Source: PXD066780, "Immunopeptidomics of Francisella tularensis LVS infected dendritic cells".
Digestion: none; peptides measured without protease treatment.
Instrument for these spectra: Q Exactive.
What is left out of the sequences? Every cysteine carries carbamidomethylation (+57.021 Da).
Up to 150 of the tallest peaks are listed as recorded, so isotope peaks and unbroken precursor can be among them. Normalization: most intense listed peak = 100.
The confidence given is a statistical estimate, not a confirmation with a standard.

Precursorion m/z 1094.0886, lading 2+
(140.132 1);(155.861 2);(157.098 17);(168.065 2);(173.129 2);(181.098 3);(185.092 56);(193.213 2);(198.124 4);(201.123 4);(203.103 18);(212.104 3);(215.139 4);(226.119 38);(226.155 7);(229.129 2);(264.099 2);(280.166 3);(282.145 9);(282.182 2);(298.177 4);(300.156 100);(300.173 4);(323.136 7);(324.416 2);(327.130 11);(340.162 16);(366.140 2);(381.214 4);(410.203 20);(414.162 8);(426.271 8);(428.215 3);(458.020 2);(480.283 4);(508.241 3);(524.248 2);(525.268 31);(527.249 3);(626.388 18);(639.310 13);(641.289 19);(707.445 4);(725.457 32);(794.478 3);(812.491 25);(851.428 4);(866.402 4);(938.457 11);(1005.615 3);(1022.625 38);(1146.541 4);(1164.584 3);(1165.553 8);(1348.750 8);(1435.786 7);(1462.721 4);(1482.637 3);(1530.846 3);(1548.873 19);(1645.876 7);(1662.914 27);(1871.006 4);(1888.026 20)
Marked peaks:
y2 +SP 203.103
y3 +P 300.156
y4 +Q 428.215
y5 +P 525.268
y6 +N 639.310
y11 1165.553
y14 +SPL 1462.721
b2 +KP 226.155
b4 +TV 426.271
b6 +TV 626.388
b7 +V 725.457
b8 +S 812.491
b10 +PL 1022.625
b13 +PND 1348.750
b14 +S 1435.786
b15 +I 1548.873
b16 +N 1662.914
b18 +PQ 1888.026
y2-H2O 185.092
y3-H2O 282.145
y4-H2O 410.203
y5-NH3 508.241
b7-H2O 707.445
b8-H2O 794.478
b15-H2O 1530.846
b16-NH3 1645.876
b18-NH3 1871.006
int TV-CO 173.129
int PQ-CO 198.124
int TV 201.123
int PN 212.104
int PQ 226.119
int PTV-H2O 280.166
int PTV 298.177
int PND 327.130
int NPQ 340.162
int PNDS 414.162
int PNDSI 527.249
int PNDSIN 641.289
Possible peptides:
1. KPTVTVVSPLPNDSINPQPSP: near certain, 99%
Molecular formula: C97H159N25O32
Calculated mass: 2186.1583 Da
Precursor error: +2.0 ppm
Protein match: Protein EVI2B (Evi2b, Q8VD58)
Location: 354-374
Residues whose order the peaks leave open: K1-P2, T3-V4, T5-V6, P9-L10, P11-D13, S20-P21